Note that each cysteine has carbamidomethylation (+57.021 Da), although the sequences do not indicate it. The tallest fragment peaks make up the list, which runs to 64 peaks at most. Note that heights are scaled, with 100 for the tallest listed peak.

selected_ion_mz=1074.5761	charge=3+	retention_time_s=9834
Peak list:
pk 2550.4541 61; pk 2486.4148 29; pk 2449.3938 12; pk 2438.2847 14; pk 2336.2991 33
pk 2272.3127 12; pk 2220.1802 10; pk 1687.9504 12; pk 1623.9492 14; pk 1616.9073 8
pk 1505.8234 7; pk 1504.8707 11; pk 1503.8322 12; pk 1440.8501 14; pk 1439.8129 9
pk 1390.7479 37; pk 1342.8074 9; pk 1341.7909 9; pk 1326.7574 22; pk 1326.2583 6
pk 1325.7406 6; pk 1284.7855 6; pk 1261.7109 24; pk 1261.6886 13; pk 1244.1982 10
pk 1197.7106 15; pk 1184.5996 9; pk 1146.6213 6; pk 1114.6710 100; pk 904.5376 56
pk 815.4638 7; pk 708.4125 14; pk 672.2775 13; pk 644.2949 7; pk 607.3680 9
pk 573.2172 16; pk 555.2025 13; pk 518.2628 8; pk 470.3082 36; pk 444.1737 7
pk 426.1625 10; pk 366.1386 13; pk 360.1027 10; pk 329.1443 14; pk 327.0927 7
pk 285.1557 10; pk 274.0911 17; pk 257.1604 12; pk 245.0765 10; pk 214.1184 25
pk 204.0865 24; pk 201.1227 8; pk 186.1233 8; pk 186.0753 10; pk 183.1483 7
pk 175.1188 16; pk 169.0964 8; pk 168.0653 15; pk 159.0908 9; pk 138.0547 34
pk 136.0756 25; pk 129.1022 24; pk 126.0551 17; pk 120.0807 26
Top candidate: GGVDDEVTLSAYITIALLEM(+15.99)PLPVTHPVVR
Estimated confidence: 99%
Formula: C145H237N35O45S
Calculated mass: 3220.7054 Da
Mass error: +0.3 ppm
Protein: Alpha-2-macroglobulin (A2M, Q7SIH1)
Precursor neutral mass: 3220.706 Da
Order not shown by the fragments: G1-V3, S10-I15, P21-L22, P23-V24, P27-V29
Fragment annotation: {"y1": 175.1188, "y4": 470.3082, "y5": 607.3680, "y6": 708.4125, "y8": 904.5376, "y10": 1114.6710, "y11": 1261.7109, "y12": 1390.7479, "y13": 1503.8322, "y14": 1616.9073, "y15": 1687.9504, "y21": 2336.2991, "y22": 2449.3938, "y23": 2550.4541, "b3": 214.1184, "b4": 329.1443, "b5": 444.1737, "b6": 573.2172, "b7": 672.2775, "y2-NH3": 257.1604, "y11-CH4SO": 1197.7106, "y12-CH4SO": 1326.7574, "y15-CH4SO": 1623.9492, "y21-CH4SO": 2272.3127, "b5-H2O": 426.1625, "b6-H2O": 555.2025, "a3": 186.1233, "int VT": 201.1227, "int DE": 245.0765, "int DDE": 360.1027, "Y immonium": 136.0756}

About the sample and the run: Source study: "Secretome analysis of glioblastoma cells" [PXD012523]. The sample under study is from Homo sapiens. Sample conditions: strain: LN308 glioblastoma cell line; material: conditioned medium (secretome); medium: serum-free DMEM; extract: ethanol-precipitated proteins, tryptic digest. Enzyme used for proteolysis: trypsin. Analysis was carried out on Q Exactive.